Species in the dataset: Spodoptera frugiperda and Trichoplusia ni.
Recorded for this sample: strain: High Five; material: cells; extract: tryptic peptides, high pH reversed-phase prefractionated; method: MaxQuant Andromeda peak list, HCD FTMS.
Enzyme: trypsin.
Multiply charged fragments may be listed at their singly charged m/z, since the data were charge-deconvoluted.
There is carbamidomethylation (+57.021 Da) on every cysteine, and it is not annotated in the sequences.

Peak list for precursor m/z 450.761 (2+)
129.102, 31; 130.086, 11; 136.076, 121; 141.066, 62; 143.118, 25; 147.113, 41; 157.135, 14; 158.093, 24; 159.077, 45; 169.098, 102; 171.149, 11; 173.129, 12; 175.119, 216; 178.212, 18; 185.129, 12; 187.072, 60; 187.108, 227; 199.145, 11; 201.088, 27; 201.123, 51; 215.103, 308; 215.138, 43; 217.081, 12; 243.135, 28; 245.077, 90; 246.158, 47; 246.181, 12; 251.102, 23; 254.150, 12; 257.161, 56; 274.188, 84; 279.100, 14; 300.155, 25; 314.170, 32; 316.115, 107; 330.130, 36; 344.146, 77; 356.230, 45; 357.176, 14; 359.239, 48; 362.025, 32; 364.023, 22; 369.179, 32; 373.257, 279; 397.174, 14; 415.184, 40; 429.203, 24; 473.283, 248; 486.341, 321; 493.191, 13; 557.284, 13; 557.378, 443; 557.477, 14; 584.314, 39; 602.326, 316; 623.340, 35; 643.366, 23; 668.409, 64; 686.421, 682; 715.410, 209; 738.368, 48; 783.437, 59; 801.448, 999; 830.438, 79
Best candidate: VDEAIVVR
P(correct): 0.99
Also possible: none
Modifications: none; Elemental formula: C39H69N11O13; Matched intensity: 68%; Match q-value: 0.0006; Protein match: Ribosome biogenesis regulatory protein (LOC113492118, A0A7E5VAD0); Position in protein: 80-87; Organism: Trichoplusia ni; Residues the ladder does not order: none
Fragment matches:
129.102, 31 unknown; 130.086, 11 unknown; 136.076, 121 unknown; 141.066, 62 unknown; 143.118, 25 unknown; 147.113, 41 unknown; 157.135, 14 internal AI-CO; 158.093, 24 y1-NH3; 159.077, 45 unknown; 169.098, 102 unknown; 171.149, 11 internal VV-CO; 173.129, 12 unknown; 175.119, 216 y1; 178.212, 18 unknown; 185.129, 12 internal AI; 187.072, 60 unknown; 187.108, 227 a2; 199.145, 11 internal VV; 201.088, 27 internal EA; 201.123, 51 unknown; 215.103, 308 b2; 215.138, 43 unknown; 217.081, 12 internal DE-CO; 243.135, 28 unknown; 245.077, 90 internal DE; 246.158, 47 unknown; 246.181, 12 unknown; 251.102, 23 unknown; 254.150, 12 unknown; 257.161, 56 y2-NH3; 274.188, 84 y2; 279.100, 14 unknown; 300.155, 25 unknown; 314.170, 32 internal EAI; 316.115, 107 internal DEA; 330.130, 36 unknown; 344.146, 77 b3; 356.230, 45 y3-NH3; 357.176, 14 unknown; 359.239, 48 unknown; 362.025, 32 unknown; 364.023, 22 unknown; 369.179, 32 unknown; 373.257, 279 y3; 397.174, 14 b4-H2O; 415.184, 40 b4; 429.203, 24 unknown; 473.283, 248 unknown; 486.341, 321 y4; 493.191, 13 unknown; 557.284, 13 unknown; 557.378, 443 y5; 557.477, 14 unknown; 584.314, 39 unknown; 602.326, 316 unknown; 623.340, 35 unknown; 643.366, 23 unknown; 668.409, 64 y6-H2O; 686.421, 682 y6; 715.410, 209 unknown; 738.368, 48 unknown; 783.437, 59 y7-H2O; 801.448, 999 y7; 830.438, 79 unknown